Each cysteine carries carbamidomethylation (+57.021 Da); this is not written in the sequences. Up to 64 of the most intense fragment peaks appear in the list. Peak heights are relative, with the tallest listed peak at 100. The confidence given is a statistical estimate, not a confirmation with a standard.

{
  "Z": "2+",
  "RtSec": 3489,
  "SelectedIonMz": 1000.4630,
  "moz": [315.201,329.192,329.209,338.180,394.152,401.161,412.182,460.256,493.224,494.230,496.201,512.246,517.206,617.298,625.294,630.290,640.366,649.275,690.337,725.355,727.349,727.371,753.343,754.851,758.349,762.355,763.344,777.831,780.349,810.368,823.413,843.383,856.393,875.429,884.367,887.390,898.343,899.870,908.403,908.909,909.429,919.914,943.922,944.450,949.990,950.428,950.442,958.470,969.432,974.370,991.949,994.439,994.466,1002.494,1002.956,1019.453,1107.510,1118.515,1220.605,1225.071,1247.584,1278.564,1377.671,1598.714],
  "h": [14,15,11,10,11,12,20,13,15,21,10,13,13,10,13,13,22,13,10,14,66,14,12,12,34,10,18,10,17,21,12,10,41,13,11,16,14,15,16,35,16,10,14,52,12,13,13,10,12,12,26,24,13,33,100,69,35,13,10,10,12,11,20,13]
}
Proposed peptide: AIGGSGSSYIYGYVDATYR
Match confidence: 90%
PTMs: none; Theoretical neutral mass: 1998.9323 Da; Precursor mass error: -10.4 ppm; Intensity explained: 24%; Cleavages seen: 7 of 18; Protein match: Proteasome subunit beta type-6 (PSMB6, P28072); Residues: 160-178; Species: Homo sapiens; Peptide ends: one end was not made by the enzyme
Annotation: 338.180 [y2], 625.294 [y5], 944.450 [y8], 1107.510 [y9], 1220.605 [y10], 908.403 [y17++], 617.298 [b8], 780.349 [b9], 727.349 [y12-NH3++], 512.246 [b7-H2O], 762.355 [b9-H2O], 875.429 [b10-H2O], 991.949 [p-NH3++]

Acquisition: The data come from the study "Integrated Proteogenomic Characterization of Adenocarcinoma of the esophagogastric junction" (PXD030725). The origin of the sample is Homo sapiens. Conditions of this sample: material: esophagogastric junction tissue. Enzymatic digestion was performed using trypsin. Source instrument: autoflex.